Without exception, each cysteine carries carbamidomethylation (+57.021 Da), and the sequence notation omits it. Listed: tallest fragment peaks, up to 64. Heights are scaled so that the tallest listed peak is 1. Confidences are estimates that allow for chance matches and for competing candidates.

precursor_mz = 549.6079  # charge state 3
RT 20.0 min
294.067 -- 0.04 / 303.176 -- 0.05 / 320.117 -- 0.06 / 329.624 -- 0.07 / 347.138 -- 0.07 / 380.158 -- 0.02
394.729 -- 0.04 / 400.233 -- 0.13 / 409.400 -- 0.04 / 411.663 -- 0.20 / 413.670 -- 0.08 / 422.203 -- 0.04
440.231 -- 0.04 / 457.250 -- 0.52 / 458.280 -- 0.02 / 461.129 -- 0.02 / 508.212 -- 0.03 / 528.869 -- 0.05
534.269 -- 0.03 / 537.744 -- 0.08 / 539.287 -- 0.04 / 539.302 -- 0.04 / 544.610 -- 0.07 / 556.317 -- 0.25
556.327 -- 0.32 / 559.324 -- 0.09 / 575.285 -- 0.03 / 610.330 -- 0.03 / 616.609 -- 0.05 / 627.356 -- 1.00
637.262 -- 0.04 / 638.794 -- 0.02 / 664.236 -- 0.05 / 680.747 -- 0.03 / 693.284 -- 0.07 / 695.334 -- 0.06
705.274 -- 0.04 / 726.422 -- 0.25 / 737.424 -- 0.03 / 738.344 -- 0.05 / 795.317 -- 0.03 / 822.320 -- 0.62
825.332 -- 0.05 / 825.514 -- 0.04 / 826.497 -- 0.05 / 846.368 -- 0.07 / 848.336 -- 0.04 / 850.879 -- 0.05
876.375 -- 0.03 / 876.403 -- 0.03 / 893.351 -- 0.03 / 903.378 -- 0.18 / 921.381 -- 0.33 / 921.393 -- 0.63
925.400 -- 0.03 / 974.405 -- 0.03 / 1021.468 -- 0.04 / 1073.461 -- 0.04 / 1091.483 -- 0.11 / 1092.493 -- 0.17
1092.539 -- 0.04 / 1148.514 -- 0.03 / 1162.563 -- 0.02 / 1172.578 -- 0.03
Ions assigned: 303.176 y(3), 400.233 y(4), 457.250 y(5), 556.317 y(6), 627.356 y(7), 726.422 y(8), 695.334 y(14)++, 693.284 b(6), 347.138 b(6)++, 822.320 b(7), 411.663 b(7)++, 921.393 b(8), 1091.483 b(10), 440.231 y(5)-NH3, 539.287 y(6)-NH3, 610.330 y(7)-NH3, 903.378 b(8)-H2O, 537.744 b(10)-NH3++
Assignment: EKPQEGEVVAVGPGAR and an aluminium ion in place of three protons (+23.958 Da), position not fixed by the fragments
Assignment confidence: highly likely, 90%

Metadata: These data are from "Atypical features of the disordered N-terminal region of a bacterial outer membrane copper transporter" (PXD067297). The sample was taken from Caulobacter vibrioides NA1000. The sample: strain: NA1000; medium: PYE. Protease used: trypsin. The mass spectrometer was timsTOF Pro.